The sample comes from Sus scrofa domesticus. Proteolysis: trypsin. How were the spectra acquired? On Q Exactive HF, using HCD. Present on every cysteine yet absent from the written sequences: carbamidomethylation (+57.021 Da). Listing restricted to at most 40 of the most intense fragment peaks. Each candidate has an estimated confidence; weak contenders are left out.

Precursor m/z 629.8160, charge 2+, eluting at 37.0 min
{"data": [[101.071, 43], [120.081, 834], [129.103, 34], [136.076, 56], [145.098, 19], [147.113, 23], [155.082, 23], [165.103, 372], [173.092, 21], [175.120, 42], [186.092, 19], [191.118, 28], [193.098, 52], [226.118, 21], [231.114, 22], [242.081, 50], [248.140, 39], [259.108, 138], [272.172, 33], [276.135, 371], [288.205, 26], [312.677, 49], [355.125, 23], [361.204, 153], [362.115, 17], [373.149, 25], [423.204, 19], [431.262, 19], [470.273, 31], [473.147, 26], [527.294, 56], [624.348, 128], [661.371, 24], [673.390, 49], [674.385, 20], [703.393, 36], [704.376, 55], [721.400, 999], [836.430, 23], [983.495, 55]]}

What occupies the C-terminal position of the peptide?
R, that is, arginine.

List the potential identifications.
* FQFDPPGPPTR, probability 99%

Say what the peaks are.
| m/z | ion |
|---|---|
| 101.071 | Q immonium |
| 120.081 | F immonium |
| 155.082 | int PG |
| 175.120 | y1 |
| 248.140 | a2 |
| 259.108 | b2-NH3 |
| 276.135 | b2 |
| 312.677 | y6++ |
| 361.204 | y7++ |
| 423.204 | b3 |
| 470.273 | y4 |
| 527.294 | y5 |
| 624.348 | y6 |
| 703.393 | y7-H2O |
| 704.376 | y7-NH3 |
| 721.400 | y7 |
| 836.430 | y8 |
| 983.495 | y9 |

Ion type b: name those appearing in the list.
b2 and b3.

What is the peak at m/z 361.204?
m/z 361.204 is identified as y7++, representing the last 7 residues (PPGPPTR), charge 2+.

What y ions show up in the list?
y1, y4, y5, y6, y7, y8 and y9.

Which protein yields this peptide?
Titin (A0A480SN35), residues 8653 to 8663 (shared; other genes: 18).